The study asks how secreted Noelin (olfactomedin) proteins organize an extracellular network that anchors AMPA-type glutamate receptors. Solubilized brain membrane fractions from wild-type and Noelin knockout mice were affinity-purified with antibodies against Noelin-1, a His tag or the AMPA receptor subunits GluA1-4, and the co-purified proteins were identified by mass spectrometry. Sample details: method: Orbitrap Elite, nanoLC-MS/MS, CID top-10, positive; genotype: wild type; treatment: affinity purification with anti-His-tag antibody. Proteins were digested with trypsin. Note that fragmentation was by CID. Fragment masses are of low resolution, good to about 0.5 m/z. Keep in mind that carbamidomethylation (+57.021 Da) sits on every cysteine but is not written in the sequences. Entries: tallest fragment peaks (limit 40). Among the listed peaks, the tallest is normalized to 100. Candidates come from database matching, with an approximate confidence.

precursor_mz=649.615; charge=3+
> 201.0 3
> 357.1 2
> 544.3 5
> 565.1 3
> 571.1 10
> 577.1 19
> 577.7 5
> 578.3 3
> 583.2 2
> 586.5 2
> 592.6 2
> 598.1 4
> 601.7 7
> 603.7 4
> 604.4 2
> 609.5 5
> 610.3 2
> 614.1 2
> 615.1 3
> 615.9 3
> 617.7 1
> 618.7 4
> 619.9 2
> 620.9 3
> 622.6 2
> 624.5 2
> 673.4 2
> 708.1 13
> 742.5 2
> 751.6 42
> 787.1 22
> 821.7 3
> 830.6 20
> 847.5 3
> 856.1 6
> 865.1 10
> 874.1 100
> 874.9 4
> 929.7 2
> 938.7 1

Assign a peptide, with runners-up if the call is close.
1. AESSASMESEHQEPVNSK, very strong

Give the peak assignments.
ion	m/z
b(2)+	201.0
y(5)+	544.3
y(10)++	577.7
y(6)+	673.4
y(12)++	708.1
y(13)++	751.6
y(14)++	787.1
y(15)++	830.6
y(16)-H2O++	865.1
y(16)++	874.1

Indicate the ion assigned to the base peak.
The peak at m/z 874.1 belongs to y(16)++, i.e. the last 16 residues (SSASMESEHQEPVNSK), charge 2+.

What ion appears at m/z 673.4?
The m/z 673.4 peak is y(6)+, meaning the last 6 residues (EPVNSK), charge 1+.

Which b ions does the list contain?
b2.

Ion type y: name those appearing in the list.
y5, y6, y10, y12, y13, y14, y15 and y16.